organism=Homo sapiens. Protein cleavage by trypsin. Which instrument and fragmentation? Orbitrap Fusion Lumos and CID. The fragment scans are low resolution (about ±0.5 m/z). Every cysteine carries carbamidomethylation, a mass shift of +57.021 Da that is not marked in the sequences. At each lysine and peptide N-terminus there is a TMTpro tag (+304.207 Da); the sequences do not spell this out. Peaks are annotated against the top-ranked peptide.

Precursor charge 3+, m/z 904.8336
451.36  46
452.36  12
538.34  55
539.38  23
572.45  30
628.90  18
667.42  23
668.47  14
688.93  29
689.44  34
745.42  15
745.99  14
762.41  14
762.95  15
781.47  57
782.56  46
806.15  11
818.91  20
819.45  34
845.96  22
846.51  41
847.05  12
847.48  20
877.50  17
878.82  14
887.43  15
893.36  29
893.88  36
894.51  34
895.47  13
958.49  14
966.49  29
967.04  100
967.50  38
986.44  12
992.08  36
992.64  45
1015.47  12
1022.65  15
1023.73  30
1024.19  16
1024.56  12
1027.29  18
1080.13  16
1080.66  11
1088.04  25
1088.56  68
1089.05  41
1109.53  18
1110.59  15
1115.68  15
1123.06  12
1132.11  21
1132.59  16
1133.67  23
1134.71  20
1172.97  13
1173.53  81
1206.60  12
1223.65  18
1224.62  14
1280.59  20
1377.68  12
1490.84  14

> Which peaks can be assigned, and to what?
y1 451.36, y2 538.34, y3 667.42, y4 781.47, y5 894.51, y6 1022.65, y7 1109.53, y8 1223.65, b5 846.51, b8 1133.67, b10++ 688.93, b11++ 745.42, b13++ 845.96, b15++ 966.49, b16++ 1023.73, b17++ 1088.56, y5-NH3 877.50, y8-NH3 1206.60, b8-H2O 1115.68, y1 M+1 452.36, y2 M+1 539.38, y5 M+1 895.47, y7 M+1 1110.59, b8 M+1 1134.71, y8 M+1 1224.62

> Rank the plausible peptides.
* VLSLETSVNELNSQLNESK (secure, 99%)